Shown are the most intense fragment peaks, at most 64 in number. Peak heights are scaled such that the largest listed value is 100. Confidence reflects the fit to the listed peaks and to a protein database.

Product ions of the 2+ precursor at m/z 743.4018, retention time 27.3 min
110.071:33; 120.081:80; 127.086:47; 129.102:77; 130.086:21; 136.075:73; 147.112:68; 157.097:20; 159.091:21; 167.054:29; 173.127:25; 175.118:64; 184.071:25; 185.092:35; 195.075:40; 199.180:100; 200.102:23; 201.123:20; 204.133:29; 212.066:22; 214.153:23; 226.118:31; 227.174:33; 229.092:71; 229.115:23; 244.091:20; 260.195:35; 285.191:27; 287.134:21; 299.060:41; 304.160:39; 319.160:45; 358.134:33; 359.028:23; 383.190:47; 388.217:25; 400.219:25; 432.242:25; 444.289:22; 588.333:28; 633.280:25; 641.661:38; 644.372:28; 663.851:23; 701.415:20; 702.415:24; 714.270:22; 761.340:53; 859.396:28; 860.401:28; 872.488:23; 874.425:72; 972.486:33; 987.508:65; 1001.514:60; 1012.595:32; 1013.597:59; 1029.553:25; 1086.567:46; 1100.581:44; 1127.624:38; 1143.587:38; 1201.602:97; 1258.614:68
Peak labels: {"175.118": "y1 +R", "304.160": "y2 +E", "633.280": "y5 +VDD", "761.340": "y6 +Q", "874.425": "y7 +L", "987.508": "y8 +L", "1086.567": "y9 +V", "1201.602": "y10 +D", "285.191": "b2 +LK[+43.0058]", "400.219": "b3 +D", "287.134": "y2-NH3", "383.190": "b3-NH3"}
Match: LK[+43.0058]DVLLQVDDER
Confidence in the match: 55%
Other possibilities: [+43.0058]-LKDVLLQVDDER (confidence 35%)
Positional isomers that this scan does not fully resolve.

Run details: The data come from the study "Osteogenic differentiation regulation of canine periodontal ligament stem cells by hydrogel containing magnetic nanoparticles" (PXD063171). Origin (species): Canis lupus lupus. Sample details: material: periodontal ligament stem cells. Digestion was done with trypsin. Recorded on Q Exactive.